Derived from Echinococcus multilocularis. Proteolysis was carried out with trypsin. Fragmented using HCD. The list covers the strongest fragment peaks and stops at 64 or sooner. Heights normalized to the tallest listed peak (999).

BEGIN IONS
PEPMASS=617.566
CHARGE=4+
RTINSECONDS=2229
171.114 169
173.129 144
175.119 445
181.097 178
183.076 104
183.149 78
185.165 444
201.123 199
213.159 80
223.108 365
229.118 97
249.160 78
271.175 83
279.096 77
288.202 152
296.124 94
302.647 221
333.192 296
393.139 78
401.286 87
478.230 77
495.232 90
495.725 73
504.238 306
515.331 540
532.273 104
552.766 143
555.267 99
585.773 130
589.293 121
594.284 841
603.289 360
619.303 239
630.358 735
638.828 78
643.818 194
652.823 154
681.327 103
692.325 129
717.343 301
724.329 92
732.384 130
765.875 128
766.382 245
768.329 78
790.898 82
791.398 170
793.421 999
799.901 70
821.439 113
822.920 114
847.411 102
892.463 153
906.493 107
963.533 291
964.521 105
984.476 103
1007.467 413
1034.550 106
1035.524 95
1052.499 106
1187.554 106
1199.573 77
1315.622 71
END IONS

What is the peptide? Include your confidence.
NGFHVHVTDPTVEAGLYDNILR (99%)

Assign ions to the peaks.
y6 = 793.421, b11-H2O^2 = 594.284, y5 = 630.358, y4 = 515.331, y1 = 175.119, b9 = 1007.467, b11^2 = 603.289, b9^2 = 504.238, b13^2 = 717.343, y8 = 963.533, VT internal = 201.123, b12-H2O^2 = 643.818, b7 = 791.398, GL internal = 171.114, b12^2 = 652.823, y2 = 288.202, VT-CO internal = 173.129, b10^2 = 552.766, b6 = 692.325, b11-H2O = 1187.554, b5 = 555.267, VE internal = 229.118, b9-H2O^2 = 495.232, y3 = 401.286, y2-NH3 = 271.175, YDN internal = 393.139, YD internal = 279.096, b9-NH3^2 = 495.725

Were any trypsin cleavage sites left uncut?
None were missed.

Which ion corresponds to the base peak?
Peak at m/z 793.421, assigned y6: the last 6 residues (YDNILR), charge 1+.

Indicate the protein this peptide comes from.
Cytoskeleton associated protein CAP Gly (EmuJ_000526900, A0A068Y738), residues 77 to 98.

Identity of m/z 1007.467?
That's b9 at m/z 1007.467, in other words the first 9 residues (NGFHVHVTD), charge 1+.